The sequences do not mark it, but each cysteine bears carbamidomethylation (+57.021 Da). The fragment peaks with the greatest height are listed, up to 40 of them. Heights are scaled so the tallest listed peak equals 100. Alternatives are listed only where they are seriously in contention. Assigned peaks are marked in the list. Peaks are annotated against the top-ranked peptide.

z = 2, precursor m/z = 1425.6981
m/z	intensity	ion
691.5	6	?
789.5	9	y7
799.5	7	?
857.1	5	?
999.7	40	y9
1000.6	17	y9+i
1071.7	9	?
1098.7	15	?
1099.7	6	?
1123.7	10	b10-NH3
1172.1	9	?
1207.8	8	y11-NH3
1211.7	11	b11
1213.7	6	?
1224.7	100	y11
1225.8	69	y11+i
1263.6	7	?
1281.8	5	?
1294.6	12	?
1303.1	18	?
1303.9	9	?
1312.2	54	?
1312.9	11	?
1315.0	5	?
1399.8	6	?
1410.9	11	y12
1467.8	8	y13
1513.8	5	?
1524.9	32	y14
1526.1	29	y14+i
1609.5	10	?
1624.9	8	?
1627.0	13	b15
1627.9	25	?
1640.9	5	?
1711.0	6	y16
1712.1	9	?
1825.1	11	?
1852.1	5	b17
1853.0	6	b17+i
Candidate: EVPQNMLSQLADGGWPQPIVDAYGEK[Label:13C(6)15N(2)]
P(correct): 90%
Calculated monoisotopic mass: 2849.3785 Da | Error: +1.1 ppm | Intensity explained: 59% | Backbone bonds with an ion: 8 of 25 | Protein: Putative peptidyl-prolyl cis-trans isomerase (SAV0954, Q99VD4) | Location: 122-147 | Taxon: Staphylococcus aureus | Residues the ladder does not order: E1-L10, P16-Q17, P18-I19, V20-K26

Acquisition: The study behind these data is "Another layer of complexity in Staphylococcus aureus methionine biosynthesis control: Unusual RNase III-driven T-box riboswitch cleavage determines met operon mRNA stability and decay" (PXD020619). Organism of origin: Staphylococcus aureus subsp. aureus str. Newman. Digestion protease: trypsin. The method of fragmentation was CID. MS2 resolution: low (0.5 m/z tolerance).